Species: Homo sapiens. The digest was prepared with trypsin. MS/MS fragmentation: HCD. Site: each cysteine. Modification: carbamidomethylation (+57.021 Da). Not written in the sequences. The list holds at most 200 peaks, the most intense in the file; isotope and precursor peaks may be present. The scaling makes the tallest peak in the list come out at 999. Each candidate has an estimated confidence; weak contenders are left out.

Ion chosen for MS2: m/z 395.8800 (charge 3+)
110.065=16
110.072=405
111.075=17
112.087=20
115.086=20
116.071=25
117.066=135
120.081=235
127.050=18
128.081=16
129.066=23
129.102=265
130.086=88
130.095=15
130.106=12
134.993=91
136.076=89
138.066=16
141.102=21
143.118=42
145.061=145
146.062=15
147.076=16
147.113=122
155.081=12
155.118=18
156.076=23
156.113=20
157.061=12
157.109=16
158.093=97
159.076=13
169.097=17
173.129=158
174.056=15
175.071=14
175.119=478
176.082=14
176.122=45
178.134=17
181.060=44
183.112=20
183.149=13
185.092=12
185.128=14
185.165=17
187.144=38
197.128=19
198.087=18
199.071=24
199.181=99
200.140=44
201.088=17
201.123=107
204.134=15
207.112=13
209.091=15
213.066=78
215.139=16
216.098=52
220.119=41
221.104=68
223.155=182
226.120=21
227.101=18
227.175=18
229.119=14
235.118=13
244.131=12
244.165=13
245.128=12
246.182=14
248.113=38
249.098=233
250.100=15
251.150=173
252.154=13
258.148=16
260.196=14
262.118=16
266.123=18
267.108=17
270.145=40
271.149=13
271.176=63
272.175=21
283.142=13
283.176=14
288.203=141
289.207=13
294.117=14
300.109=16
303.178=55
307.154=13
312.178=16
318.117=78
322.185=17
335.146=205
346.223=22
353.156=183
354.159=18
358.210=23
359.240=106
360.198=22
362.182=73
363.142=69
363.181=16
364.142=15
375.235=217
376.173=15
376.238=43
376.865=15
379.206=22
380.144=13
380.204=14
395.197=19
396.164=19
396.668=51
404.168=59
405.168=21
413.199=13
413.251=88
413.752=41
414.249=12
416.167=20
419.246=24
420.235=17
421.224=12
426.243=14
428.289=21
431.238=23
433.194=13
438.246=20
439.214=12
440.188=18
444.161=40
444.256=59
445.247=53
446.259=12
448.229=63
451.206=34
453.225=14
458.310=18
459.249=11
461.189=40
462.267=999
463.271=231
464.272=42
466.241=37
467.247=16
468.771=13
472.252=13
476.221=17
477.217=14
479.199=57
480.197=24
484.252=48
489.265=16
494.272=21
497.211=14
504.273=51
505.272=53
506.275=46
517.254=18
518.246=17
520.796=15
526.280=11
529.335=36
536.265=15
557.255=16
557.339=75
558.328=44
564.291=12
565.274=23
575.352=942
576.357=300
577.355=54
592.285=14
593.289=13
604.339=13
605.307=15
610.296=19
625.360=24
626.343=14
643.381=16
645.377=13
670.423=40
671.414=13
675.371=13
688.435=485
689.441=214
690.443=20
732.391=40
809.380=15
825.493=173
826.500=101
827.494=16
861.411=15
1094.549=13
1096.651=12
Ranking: {"GSSQHILSSLR isolated at M+1": 0.85, "GSSQ[Deamidated]HILSSLR": 0.05}
Deamidation and a 13C precursor both add about 1 Da.
PTMs: none
Formula: C49H85N17O17
Bond coverage: 8 of 10
Protein match: Nischarin (NISCH, Q9Y2I1)
Position in protein: 748-758
Observed mass: 1184.618 Da (M+1 peak)
Order taken from the database: G1-S2, S3-Q4
Interpreted peaks for the leading candidate:
  175.119 y1
  288.203 y2
  375.235 y3
  462.267 y4
  575.352 y5
  688.435 y6
  825.493 y7
  413.251 y7^2+
  520.796 y9^2+
  145.061 b2
  497.211 b5
  610.296 b6
  157.109 y1-18
  158.093 y1-17
  271.176 y2-17
  358.210 y3-17
  444.256 y4-18
  557.339 y5-18
  558.328 y5-17
  670.423 y6-18
  671.414 y6-17
  468.771 y8-17^2+
  127.050 b2-18
  479.199 b5-18
  592.285 b6-18
  117.066 a2
  147.076 internal-SS-28
  157.061 internal-SS-18
  173.129 internal-LS-28
  175.071 internal-SS
  183.112 internal-LS-18
  198.087 internal-SQ-18
  199.181 internal-IL-28
  201.123 internal-LS
  216.098 internal-SQ
  223.155 internal-HI-28
  227.175 internal-IL
  251.150 internal-HI
  266.123 internal-QH
  335.146 internal-SQH-18
  353.156 internal-SQH
  379.206 internal-QHI
  440.188 internal-SSQH
  466.241 internal-SQHI
  110.072 Imm-H
  112.087 Imm-R-17
  111.075 Imm-H isotope
  146.062 b2 isotope
  176.122 y1 isotope
  252.154 internal-HI isotope
  289.207 y2 isotope
  354.159 internal-SQH isotope
  376.238 y3 isotope
  413.752 y7^2+ isotope
  414.249 y7^2+ 2nd isotope
  463.271 y4 isotope
  464.272 y4 2nd isotope
  467.247 internal-SQHI isotope
  576.357 y5 isotope
  577.355 y5 2nd isotope
  593.289 b6-18 isotope
  689.441 y6 isotope
  690.443 y6 2nd isotope
  826.500 y7 isotope